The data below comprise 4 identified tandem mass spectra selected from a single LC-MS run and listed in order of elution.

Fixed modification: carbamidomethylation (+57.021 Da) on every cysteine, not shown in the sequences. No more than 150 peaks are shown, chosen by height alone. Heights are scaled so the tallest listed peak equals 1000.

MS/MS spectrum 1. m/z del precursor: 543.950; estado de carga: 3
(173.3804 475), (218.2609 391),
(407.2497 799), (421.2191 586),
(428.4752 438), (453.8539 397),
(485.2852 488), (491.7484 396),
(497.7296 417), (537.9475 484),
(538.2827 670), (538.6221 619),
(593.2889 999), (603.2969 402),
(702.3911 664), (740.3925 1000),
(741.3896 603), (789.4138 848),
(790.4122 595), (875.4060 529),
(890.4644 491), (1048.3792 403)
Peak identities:
y6+	702.3911
y7+	789.4138
y8+	890.4644
b3+	407.2497
b6+	740.3925
b7++	421.2191
b10++	593.2889
y11-H2O++	603.2969
parent-H2O+++	537.9475
parent-NH3+++	538.2827
parent-NH3+++ iso1	538.6221
b6+ iso1	741.3896
y7+ iso1	790.4122
Interpretation: RHLFGETSEQVAQK (high, 90%)
Modified residues: none; Calculated monoisotopic mass: 1628.8271 Da; From protein: Triosephosphate isomerase (tpiA, A0A0D8FUA2); Location: 119-132; Species: Ferrimicrobium acidiphilum; Precursor neutral mass: 1628.828 Da; Residues the ladder does not order: R1-L3, F4-E6, E9-Q10, V11-K14

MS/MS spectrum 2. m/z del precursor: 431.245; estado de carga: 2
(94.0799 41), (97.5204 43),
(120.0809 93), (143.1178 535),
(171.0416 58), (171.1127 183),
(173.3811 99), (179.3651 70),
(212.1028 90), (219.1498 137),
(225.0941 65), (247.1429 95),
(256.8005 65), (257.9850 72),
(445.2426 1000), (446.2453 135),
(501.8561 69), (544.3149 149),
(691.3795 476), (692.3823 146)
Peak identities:
y4+	445.2426
y5+	544.3149
y6+	691.3795
b2+	171.1127
a2+	143.1178
internal PN	212.1028
internal VF-CO	219.1498
internal VF	247.1429
F immonium	120.0809
y4+ iso1	446.2453
y6+ iso1	692.3823
Interpretation: AVFVPNSK (high, 90%)
Modified residues: none; Calculated monoisotopic mass: 860.4756 Da; Precursor neutral mass: 860.475 Da; Residues the ladder does not order: A1-V2, P5-K8

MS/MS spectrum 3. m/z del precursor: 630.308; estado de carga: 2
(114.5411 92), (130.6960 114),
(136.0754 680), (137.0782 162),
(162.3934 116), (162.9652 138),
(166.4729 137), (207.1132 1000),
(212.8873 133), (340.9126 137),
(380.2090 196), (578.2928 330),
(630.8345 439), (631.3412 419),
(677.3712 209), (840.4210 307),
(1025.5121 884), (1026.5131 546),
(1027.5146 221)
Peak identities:
y5+	578.2928
y6+	677.3712
y7+	840.4210
y10+	1025.5121
a2+	207.1132
Y immonium	136.0754
Y immonium iso1	137.0782
y10+ iso1	1026.5131
y10+ iso2	1027.5146
Interpretation: AYGGAYVVMNSK (high, 90%)
Modified residues: none; Calculated monoisotopic mass: 1258.6016 Da; From protein: Putative propionyl-CoA carboxylase beta chain 5 (accD52, A0A0D8FUH9); Location: 401-412; Species: Ferrimicrobium acidiphilum; Precursor neutral mass: 1258.601 Da; Residues the ladder does not order: A1-Y2, G3-A5, V8-K12

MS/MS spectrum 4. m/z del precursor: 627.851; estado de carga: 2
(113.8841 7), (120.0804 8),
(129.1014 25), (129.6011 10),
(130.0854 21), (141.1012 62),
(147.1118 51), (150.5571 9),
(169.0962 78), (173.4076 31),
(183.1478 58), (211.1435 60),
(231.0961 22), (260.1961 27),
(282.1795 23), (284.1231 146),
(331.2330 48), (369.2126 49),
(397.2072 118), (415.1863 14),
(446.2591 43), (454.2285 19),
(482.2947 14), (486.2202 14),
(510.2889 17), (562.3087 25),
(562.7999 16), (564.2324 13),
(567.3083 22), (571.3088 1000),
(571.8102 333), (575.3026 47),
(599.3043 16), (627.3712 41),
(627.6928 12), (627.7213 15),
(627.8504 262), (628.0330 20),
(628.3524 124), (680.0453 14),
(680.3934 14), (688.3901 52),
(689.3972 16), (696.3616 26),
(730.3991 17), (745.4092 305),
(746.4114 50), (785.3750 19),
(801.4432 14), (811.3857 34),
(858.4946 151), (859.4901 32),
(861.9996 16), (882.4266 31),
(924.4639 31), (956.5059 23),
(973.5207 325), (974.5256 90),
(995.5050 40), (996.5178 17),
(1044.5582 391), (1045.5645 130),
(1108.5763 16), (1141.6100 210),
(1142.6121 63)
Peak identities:
y1+	147.1118
y2+	260.1961
y3+	331.2330
y4+	446.2591
y5+	575.3026
y6+	688.3901
y7+	745.4092
y8+	858.4946
y9+	973.5207
y10+	1044.5582
y11+	1141.6100
y11++	571.3088
b2+	211.1435
b3+	282.1795
b4+	397.2072
b5+	510.2889
b6+	567.3083
b7+	680.3934
b9+	924.4639
b10+	995.5050
b11+	1108.5763
y1-H2O+	129.1014
y1-NH3+	130.0854
y9-NH3+	956.5059
y11-H2O++	562.3087
y11-NH3++	562.7999
a2+	183.1478
a4+	369.2126
a5+	482.2947
parent++	627.8504
internal PA-CO	141.1012
internal PA	169.0962
internal PAD	284.1231
internal PADLG	454.2285
y11++ iso1	571.8102
parent++ iso1	628.3524
y6+ iso1	689.3972
y7+ iso1	746.4114
y9+ iso1	974.5256
y10+ iso1	1045.5645
y11+ iso1	1142.6121
Interpretation: IPADLGLEDALK (very high, 99%)
Modified residues: none; Calculated monoisotopic mass: 1253.6867 Da; From protein: Holliday junction branch migration complex subunit RuvA (ruvA, A0A0D8FYU9); Location: 168-179; Species: Ferrimicrobium acidiphilum; Precursor neutral mass: 1253.687 Da; Residues the ladder does not order: none

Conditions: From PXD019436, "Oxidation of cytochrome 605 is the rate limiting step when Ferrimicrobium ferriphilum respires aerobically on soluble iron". The sample under study is from Ferrimicrobium acidiphilum DSM 19497. Experimental condition: strain: DSM 19497; material: cells. The protein sample was treated with trypsin for digestion. The peptide ions were fragmented by HCD; the mass spectrometer was Orbitrap Fusion.